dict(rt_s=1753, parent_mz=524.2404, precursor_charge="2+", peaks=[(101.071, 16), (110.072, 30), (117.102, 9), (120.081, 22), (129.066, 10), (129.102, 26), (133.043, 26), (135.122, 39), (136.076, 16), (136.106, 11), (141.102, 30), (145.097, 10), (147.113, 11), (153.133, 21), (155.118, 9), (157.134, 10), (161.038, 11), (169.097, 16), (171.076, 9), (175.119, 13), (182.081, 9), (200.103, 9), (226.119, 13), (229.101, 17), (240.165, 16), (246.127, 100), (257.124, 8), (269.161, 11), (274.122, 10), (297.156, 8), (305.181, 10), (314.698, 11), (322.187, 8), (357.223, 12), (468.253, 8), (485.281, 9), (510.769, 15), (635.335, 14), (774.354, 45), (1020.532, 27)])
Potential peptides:
#1 C(+57.02)IC(+57.02)EQGFK(+6.02) (99%)
Mods: carbamidomethylation on C1, carbamidomethylation on C3 and a heavy SILAC label on K8; Calculated mass: 1046.4621 Da; Precursor mass error: +4.0 ppm; Share of listed intensity explained: 45%; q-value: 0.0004; Protein match: Tenascin (Tnc, Q80YX1); Residues: 454-461; Observed mass: 1046.466 Da
Peak annotations: [(101.071, "imm Q"), (120.081, "imm F"), (133.043, "a(1)"), (135.122, "y(1)-18"), (136.106, "y(1)-17"), (153.133, "y(1)"), (246.127, "a(2)"), (274.122, "b(2)"), (357.223, "y(3)"), (468.253, "y(4)-17"), (485.281, "y(4)"), (774.354, "y(6)")]

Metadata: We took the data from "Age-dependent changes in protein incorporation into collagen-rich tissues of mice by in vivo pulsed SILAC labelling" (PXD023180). The sample originates from Mus musculus. Conditions of this sample: treatment: pulsed SILAC heavy lysine diet. Proteolysis was carried out with trypsin. Fragmentation mode: HCD.